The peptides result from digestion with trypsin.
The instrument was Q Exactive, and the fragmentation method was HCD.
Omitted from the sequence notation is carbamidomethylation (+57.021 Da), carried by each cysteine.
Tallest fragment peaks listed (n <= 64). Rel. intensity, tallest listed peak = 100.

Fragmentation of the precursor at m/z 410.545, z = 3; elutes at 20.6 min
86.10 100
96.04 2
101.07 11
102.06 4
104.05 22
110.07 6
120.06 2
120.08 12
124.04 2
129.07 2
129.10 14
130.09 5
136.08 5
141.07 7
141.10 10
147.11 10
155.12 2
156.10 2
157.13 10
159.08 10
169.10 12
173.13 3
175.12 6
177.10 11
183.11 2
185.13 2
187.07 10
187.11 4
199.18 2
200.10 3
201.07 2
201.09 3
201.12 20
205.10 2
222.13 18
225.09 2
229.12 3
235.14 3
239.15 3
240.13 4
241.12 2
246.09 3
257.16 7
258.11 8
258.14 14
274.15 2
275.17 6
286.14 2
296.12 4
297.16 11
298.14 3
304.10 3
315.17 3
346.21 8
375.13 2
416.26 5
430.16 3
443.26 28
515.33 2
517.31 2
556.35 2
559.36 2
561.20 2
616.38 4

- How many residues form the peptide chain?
  Length: 12 residues.

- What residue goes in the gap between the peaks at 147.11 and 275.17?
  The two peaks differ by 128.06; this matches glutamine (Q), residue mass 128.06.

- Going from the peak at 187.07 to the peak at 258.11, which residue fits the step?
  Delta = 71.04; match: alanine (A) (residue mass 71.04).

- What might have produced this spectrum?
  GEAIDGMIPAQK, 99%

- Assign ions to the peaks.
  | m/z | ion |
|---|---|
| 86.10 | imm L/I |
| 101.07 | imm Q |
| 102.06 | imm E |
| 104.05 | imm M |
| 129.10 | y1-H2O |
| 130.09 | y1-NH3 |
| 141.10 | internal PA-CO |
| 147.11 | y1 |
| 157.13 | internal AI-CO |
| 159.08 | a2 |
| 169.10 | internal PA |
| 185.13 | internal AI |
| 187.07 | b2 |
| 200.10 | internal AQ |
| 201.09 | internal EA |
| 201.12 | internal ID-CO |
| 222.13 | y4 2+ |
| 229.12 | internal ID |
| 257.16 | y2-H2O |
| 258.11 | b3 |
| 258.14 | y2-NH3 |
| 275.17 | y2 |
| 286.14 | internal IDG |
| 297.16 | internal PAQ |
| 304.10 | internal DGM |
| 346.21 | y3 |
| 443.26 | y4 |
| 556.35 | y5 |